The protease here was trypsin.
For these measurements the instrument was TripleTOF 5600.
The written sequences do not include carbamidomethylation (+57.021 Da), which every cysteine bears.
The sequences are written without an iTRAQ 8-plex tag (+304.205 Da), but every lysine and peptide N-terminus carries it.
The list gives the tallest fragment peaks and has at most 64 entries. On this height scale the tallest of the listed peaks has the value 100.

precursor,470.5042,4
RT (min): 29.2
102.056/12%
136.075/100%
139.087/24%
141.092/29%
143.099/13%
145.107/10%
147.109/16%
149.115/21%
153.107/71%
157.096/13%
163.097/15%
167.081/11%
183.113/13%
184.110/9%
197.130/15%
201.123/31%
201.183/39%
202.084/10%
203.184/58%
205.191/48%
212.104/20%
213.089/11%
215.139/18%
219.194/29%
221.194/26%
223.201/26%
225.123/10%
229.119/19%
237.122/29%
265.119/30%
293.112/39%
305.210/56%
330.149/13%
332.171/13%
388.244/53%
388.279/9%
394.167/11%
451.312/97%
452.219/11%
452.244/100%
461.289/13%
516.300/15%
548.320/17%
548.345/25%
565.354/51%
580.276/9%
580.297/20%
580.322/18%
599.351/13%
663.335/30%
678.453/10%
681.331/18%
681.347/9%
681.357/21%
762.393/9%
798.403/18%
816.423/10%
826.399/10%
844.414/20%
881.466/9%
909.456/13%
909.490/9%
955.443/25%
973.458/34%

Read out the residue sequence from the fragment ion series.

With a charge of 4+, the precursor at m/z 470.5042 amounts to 1877.988 Da as a neutral molecule.

The y ladder begins at 19.018 (water plus a proton) and is read from the C-terminus:
y1 451.312: +432.294 = K(+304.21)
y2 565.354: +114.042 = N
y3 678.453: +113.099 = L/I
Gap from the last y ion to MH+: 1200.54 = a stretch that the mass alone does not identify

b series read N-terminus first; origin at a proton (1.007):
b1 452.244: +451.237 = M(+15.99) with the terminal +304.21
b2 580.297: +128.053 = Q
b3 681.357: +101.060 = T
b4 844.414: +163.057 = Y
b5 973.458: +129.044 = E

Given the precursor mass, the b ion at 973.458 and the y ion at 678.453 break bonds that are 228.09 apart: perhaps D + L/I, or E + V, or M + P, or N + N (order unknown)

What the steps support is M[Oxidation]QTYE[gap 228.09]LNK; they leave the rest open. L is written for L/I.

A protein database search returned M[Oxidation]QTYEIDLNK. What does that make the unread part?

The gap of 228.09 is ID, calculated 228.111.
Whole peptide: calculated 1878.002 Da, measured 1877.988.

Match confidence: confident, 99%
Peak identities: 136.075 [imm. Y] | 305.210 [whole tag] | 451.312 [y1] | 452.244 [b1] | 548.345 [y2-NH3] | 565.354 [y2] | 580.297 [b2] | 663.335 [b3-H2O] | 678.453 [y3] | 681.357 [b3] | 826.399 [b4-H2O] | 844.414 [b4] | 909.456 [b5-CH4SO] | 955.443 [b5-H2O] | 973.458 [b5]